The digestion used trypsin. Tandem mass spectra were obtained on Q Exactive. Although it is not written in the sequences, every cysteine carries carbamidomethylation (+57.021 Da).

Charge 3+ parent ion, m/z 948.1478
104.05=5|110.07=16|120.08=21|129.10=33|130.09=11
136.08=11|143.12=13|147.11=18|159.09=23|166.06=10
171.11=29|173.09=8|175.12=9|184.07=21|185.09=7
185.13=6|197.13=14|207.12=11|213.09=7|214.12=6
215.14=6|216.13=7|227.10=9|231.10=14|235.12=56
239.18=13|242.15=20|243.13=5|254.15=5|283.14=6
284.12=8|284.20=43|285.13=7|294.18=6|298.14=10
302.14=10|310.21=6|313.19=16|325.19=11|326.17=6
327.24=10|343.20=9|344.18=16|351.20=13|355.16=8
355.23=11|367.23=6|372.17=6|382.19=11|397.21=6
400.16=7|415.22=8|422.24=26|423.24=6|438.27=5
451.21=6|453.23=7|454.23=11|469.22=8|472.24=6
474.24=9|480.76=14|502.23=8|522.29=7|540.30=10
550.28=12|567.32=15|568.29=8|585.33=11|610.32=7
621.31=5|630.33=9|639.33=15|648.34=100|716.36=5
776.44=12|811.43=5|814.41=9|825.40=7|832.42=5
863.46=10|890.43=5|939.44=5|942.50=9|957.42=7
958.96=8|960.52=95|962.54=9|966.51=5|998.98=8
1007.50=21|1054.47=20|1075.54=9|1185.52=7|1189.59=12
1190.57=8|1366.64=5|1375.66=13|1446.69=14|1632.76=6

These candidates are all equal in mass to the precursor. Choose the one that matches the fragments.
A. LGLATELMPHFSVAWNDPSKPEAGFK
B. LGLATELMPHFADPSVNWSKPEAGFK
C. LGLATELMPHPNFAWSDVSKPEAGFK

LGLATELMPHFSVAWNDPSKPEAGFK, labeled A. Series b and y, matched ions: 20 for A, 14 for B and 15 for C.

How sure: secure
Fragment assignments:
y6	648.34
y9	960.52
int. PH	235.12
b3	284.20
y1-H2O	129.10
b2	171.11
y4	422.24
W immonium	159.09
F immonium	120.08
y18²⁺	1007.50
int. GLA	242.15
y1	147.11
int. TEL	344.18
int. PSK	313.19
H immonium	110.07
b6-H2O	567.32
int. PHFSVA	639.33
y9²⁺	480.76
int. TE	231.10
y13	1446.69
y12	1375.66
y3	351.20
a2	143.12
y11	1189.59
y7	776.44
b4	355.23
b6	585.33
y1-NH3	130.09
int. PHF	382.19
int. PH-CO	207.12
a4	327.24
int. ATE	302.14
y8	863.46
int. PEA	298.14
int. GLAT	343.20
y9-H2O	942.50
int. PE	227.10
y6-H2O	630.33
y10	1075.54
int. PEAG	355.16
int. ATE-H2O	284.12
int. PHFSV	568.29
int. PEAGF	502.23
y17²⁺	958.96
int. LATE	415.22
int. AT	173.09
int. PHFS	469.22
y18-NH3²⁺	998.98
int. HF	285.13
int. DP	213.09
int. PSKPEA	610.32
int. SK	216.13
int. PS	185.09
int. EL-CO	215.14
int. TEL-H2O	326.17
y9-NH3²⁺	472.24
int. LA	185.13
y2	294.18
int. HFS	372.17
b5-H2O	438.27
b8-H2O	811.43
M immonium	104.05
int. EL	243.13
y16²⁺	890.43